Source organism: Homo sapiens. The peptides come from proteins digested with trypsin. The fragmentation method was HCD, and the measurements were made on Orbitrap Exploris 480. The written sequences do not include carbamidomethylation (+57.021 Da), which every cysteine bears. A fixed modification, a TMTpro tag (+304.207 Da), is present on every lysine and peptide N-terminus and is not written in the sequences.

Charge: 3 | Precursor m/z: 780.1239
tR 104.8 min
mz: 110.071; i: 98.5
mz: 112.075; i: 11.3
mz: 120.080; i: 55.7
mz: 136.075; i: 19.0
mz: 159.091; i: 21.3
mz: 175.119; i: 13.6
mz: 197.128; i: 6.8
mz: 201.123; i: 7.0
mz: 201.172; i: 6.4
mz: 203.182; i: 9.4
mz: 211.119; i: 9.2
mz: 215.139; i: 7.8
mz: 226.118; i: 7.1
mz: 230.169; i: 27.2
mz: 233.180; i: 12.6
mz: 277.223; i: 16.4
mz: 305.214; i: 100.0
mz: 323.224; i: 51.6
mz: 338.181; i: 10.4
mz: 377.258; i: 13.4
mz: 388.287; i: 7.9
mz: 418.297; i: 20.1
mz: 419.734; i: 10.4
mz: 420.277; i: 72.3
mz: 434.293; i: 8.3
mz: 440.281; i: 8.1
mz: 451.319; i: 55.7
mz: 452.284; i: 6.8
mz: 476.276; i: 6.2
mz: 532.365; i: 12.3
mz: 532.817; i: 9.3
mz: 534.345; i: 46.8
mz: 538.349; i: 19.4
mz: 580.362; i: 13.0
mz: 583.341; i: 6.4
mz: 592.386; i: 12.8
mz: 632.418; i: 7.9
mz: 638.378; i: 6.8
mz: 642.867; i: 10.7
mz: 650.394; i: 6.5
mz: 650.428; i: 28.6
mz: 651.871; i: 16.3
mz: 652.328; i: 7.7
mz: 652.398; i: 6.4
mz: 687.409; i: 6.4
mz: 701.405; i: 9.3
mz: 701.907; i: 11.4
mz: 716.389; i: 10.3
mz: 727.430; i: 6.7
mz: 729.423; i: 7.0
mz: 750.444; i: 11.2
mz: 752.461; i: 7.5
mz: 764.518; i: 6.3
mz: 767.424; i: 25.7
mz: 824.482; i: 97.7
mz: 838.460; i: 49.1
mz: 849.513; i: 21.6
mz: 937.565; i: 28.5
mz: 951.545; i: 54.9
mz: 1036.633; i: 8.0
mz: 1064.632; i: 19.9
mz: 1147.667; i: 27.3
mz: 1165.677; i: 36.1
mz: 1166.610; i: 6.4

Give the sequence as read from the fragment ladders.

Precursor neutral mass is 2337.350 Da (m/z 780.1239, charge state 3+).

y ladder, starting at 19.018 for water plus a proton, read from the C-terminus:
y1 451.319: +432.301 = K(+304.21)
y2 580.362: +129.043 = E
y3 727.430: +147.068 = F
y4 824.482: +97.052 = P
y5 937.565: +113.083 = L/I
y6 1036.633: +99.068 = V
Subtract the last y ion from the whole peptide (MH+): 1301.72 = a gap, not read here

Reading from the N-terminal end, the b series starts at a proton (1.007):
b1 452.284: +451.277 = F with the terminal +304.21
b3 652.398: +200.114 = a gap that fits L/I + S, or T + V (order open)
b4 767.424: +115.026 = D
b5 838.460: +71.036 = A
b6 951.545: +113.085 = L/I
b7 1064.632: +113.087 = L/I
b8 1165.677: +101.045 = T

From b 1165.677, y 1036.633 and the neutral mass: 137.05 = H

Putting the steps together: F[gap 200.114]DALLTHVLPFEK. This is not a full sequence. I and L are not distinguished.

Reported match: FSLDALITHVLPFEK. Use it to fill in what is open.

Gap 200.114 -> SL (200.116)
Whole peptide: calculated 2337.359 Da, measured 2337.350.

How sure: very strong
Assignments:
  451.319 y1
  580.362 y2
  727.430 y3
  824.482 y4
  937.565 y5
  1036.633 y6
  452.284 b1
  652.398 b3
  767.424 b4
  838.460 b5
  951.545 b6
  1064.632 b7
  1165.677 b8
  651.871 b9^2
  701.405 b10^2
  434.293 y1-NH3
  1147.667 b8-H2O
  642.867 b9-H2O^2
  197.128 internal IT-H2O
  201.123 internal SL
  215.139 internal IT
  338.181 internal THV
  110.071 Imm-H
  120.080 Imm-F
  305.214 intact tag
  701.907 b10^2 iso1